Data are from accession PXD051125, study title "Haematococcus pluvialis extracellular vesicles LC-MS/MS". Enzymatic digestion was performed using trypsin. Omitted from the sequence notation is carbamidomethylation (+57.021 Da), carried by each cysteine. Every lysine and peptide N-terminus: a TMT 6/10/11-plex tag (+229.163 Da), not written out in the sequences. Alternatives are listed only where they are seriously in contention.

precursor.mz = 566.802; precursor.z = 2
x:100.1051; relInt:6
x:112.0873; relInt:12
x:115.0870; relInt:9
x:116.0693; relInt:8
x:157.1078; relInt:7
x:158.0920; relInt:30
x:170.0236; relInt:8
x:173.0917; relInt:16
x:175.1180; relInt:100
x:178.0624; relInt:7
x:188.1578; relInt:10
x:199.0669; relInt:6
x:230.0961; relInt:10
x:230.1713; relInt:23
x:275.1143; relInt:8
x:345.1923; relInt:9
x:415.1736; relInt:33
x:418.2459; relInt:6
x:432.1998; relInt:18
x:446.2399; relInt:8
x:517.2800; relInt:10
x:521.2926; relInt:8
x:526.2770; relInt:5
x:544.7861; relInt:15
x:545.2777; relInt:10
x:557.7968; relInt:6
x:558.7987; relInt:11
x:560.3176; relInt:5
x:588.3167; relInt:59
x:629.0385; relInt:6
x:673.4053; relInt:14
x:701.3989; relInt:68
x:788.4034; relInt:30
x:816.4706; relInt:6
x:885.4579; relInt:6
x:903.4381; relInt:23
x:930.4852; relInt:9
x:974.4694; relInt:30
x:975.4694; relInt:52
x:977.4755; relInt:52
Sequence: DTAALPCR (99%)
Modifications: only the fixed ones
Elemental formula: C44[13C]4H82N13[15N]O15S
Matched intensity: 58%
Bonds covered: 6 of 7
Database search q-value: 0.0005
Measured neutral mass: 1131.589 Da
Order not fixed by the main ion series: P6-C7
Explained peaks: 112.0873: immonium R-NH3; 157.1078: y1-H2O; 158.0920: y1-NH3; 173.0917: internal-TA; 175.1180: y1; 345.1923: b1; 415.1736: y3-NH3; 418.2459: a2; 432.1998: y3; 446.2399: b2; 517.2800: b3; 545.2777: y4; 557.7968: precursor-H2O++; 560.3176: a4; 588.3167: b4; 673.4053: a5; 701.3989: b5; 788.4034: y7